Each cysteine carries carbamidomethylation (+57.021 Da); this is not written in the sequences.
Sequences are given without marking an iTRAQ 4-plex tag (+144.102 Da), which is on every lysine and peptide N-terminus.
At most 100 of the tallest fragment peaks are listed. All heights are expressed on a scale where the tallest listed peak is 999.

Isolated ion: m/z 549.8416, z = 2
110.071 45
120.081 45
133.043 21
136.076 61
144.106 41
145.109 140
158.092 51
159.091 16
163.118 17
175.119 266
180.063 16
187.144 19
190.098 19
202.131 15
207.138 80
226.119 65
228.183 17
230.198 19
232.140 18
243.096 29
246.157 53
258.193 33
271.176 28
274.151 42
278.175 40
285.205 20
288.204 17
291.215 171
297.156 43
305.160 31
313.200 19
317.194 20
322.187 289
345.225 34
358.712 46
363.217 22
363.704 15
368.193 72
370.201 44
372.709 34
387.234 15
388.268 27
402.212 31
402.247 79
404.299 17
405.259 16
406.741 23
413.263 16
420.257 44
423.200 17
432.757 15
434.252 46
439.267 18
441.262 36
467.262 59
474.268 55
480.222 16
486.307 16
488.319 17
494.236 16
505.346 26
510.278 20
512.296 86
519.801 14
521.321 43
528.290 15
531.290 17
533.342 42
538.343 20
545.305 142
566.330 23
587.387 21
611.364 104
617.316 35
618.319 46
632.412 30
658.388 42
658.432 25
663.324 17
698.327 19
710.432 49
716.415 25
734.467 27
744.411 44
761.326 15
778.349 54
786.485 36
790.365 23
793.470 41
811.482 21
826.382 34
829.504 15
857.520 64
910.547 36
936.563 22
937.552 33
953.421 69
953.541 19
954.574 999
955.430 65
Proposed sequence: PAQAVVTLR
Match confidence: 99%
Close rivals: none in contention
Mods: only the fixed ones | Chemical formula: C46[13C]3H87N14[15N]O13 | Calculated mass: 1097.6679 Da | Precursor mass error: +0.7 ppm | Matched intensity: 21% | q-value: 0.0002 | Protein match: UPF0728 protein C10orf53 homolog (Q3KNL4) | Residues: 2-10 | Organism: Mus musculus | Stretches of unproven order: none
Interpreted peaks:
- whole tag, 145.109
- y1-NH3, 158.092
- y1, 175.119
- y2-NH3, 271.176
- a2, 285.205
- y2, 288.204
- b2, 313.200
- a3, 413.263
- y8-H2O^2, 420.257
- b3, 441.262
- y4, 488.319
- b4, 512.296
- y5, 587.387
- b5, 611.364
- y6, 658.432
- b6, 710.432
- y7, 786.485
- b7-H2O, 793.470
- b7, 811.482
- y8, 857.520

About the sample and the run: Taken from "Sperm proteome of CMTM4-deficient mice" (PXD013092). Sample organism: Mus musculus. Sample details: material: sperm; itraq mix: Cmtm4 knockout and wild type. The protein sample was treated with trypsin for digestion. Analysis was carried out on Q Exactive.